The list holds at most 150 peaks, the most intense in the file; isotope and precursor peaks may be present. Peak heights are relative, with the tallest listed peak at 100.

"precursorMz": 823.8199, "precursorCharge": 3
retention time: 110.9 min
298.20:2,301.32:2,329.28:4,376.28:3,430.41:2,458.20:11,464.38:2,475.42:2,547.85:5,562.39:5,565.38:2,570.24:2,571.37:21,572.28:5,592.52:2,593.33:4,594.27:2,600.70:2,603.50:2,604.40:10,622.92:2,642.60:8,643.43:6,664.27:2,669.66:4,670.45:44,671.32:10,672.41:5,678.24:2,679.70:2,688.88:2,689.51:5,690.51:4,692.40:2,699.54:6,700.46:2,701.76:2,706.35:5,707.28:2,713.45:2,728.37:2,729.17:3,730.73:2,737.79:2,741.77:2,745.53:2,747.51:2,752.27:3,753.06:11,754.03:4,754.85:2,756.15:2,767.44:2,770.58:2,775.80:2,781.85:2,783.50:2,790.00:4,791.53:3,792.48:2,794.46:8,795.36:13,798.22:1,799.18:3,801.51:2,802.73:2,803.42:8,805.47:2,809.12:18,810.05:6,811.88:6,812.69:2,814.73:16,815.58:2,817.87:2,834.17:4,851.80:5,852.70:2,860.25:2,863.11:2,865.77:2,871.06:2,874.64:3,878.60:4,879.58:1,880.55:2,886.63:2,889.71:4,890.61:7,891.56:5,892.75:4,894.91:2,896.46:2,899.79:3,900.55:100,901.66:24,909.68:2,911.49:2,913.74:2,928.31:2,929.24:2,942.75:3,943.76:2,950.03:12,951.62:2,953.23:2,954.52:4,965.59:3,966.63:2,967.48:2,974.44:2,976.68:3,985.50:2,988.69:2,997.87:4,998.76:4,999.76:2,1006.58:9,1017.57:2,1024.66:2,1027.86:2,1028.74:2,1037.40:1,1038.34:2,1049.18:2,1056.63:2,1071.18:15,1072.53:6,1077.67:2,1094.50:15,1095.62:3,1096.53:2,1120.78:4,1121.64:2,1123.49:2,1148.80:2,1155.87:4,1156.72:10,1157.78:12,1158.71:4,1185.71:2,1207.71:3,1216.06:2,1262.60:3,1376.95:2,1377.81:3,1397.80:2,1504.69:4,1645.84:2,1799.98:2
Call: unassigned

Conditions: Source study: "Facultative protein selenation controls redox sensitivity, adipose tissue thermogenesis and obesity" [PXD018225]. Species: Mus musculus. Enzymatic digestion was performed using trypsin. Mass spectrometer: LTQ Orbitrap Velos. Fragmentation method: CID. Expect fragment mass errors of up to 0.5 m/z.